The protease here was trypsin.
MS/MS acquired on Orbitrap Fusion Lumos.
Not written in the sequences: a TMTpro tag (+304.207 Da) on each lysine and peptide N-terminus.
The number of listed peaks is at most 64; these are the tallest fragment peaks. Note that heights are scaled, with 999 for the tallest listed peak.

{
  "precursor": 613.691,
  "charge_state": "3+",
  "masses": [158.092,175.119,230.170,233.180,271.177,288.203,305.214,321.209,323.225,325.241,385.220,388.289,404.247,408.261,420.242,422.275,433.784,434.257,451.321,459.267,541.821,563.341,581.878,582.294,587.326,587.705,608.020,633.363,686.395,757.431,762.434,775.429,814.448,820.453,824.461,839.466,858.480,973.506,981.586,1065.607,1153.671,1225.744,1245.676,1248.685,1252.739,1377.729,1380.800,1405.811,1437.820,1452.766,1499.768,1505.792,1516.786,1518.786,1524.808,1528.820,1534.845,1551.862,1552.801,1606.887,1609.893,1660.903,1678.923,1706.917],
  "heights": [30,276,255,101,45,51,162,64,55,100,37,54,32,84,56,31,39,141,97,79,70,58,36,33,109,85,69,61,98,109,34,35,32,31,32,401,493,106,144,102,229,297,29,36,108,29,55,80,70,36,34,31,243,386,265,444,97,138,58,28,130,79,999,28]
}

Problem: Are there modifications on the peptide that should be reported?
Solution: Nope.

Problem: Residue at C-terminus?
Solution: R, that is, arginine.

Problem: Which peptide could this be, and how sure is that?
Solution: EKDTAVQGNIR - secure, 99%

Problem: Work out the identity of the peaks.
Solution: 158.09: y1-NH3 | 175.12: y1 | 271.18: y2-NH3 | 288.20: y2 | 305.21: whole tag | 385.22: y3-NH3 | 433.78: b2++ | 434.26: b1 | 459.27: y4 | 541.82: b4++ | 587.33: y5 | 608.02: p-NH3+++ | 686.40: y6 | 757.43: y7 | 824.46: b10-NH3++ | 858.48: y8 | 973.51: y9 | 981.59: b3 | 1065.61: b4-NH3 | 1153.67: b5 | 1252.74: b6 | 1380.80: b7 | 1405.81: y10 | 1437.82: b8 | 1534.85: b9-NH3 | 1551.86: b9

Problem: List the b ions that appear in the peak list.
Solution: b1, b2, b3, b4, b5, b6, b7, b8 and b9.

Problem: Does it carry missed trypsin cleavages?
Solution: Yes: after K2 (1 in all).

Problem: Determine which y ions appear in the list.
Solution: y1, y2, y4, y5, y6, y7, y8, y9 and y10.